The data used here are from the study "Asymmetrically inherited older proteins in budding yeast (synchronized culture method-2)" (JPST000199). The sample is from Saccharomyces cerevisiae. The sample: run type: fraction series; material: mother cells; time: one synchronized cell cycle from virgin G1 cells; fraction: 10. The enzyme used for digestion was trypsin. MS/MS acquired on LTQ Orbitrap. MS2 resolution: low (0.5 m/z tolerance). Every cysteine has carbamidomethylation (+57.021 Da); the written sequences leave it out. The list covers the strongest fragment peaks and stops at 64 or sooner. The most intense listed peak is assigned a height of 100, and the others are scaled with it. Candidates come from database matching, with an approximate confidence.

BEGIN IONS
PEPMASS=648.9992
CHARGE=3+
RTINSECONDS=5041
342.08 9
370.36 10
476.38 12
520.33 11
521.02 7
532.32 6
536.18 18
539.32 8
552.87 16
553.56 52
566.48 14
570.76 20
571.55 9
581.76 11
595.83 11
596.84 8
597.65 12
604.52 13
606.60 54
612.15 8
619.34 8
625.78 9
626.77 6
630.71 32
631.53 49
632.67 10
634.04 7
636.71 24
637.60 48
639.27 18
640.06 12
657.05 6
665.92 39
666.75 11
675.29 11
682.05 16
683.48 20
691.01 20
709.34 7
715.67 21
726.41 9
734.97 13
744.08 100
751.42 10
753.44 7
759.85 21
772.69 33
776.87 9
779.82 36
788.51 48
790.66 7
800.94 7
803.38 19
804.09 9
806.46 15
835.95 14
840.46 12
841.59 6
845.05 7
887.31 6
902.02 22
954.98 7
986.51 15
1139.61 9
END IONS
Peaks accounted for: 370.36 = b4+, 476.38 = y4+, 553.56 = y10++, 570.76 = b13++, 604.52 = y5+, 675.29 = y6+, 682.05 = y13++, 726.41 = b16-H2O++, 753.44 = b9+, 759.85 = y15++, 788.51 = y16++, 806.46 = y7+, 835.95 = b18++ or y17-H2O++, 840.46 = b10+, 841.59 = b10+ M+1, 845.05 = y17++, 902.02 = y18++, 1139.61 = b13+
Best match: AANLGGVAVSGLEMAQNSQK [0.99]
Modifications: none
Elemental formula: C80H137N25O29S
Calculated monoisotopic mass: 1943.9735 Da
Precursor mass error: +1.2 ppm
Intensity explained: 27%
Source protein: NADP-specific glutamate dehydrogenase 2 (GDH3, P39708)
Organism: Saccharomyces cerevisiae
Measured neutral mass: 1943.976 Da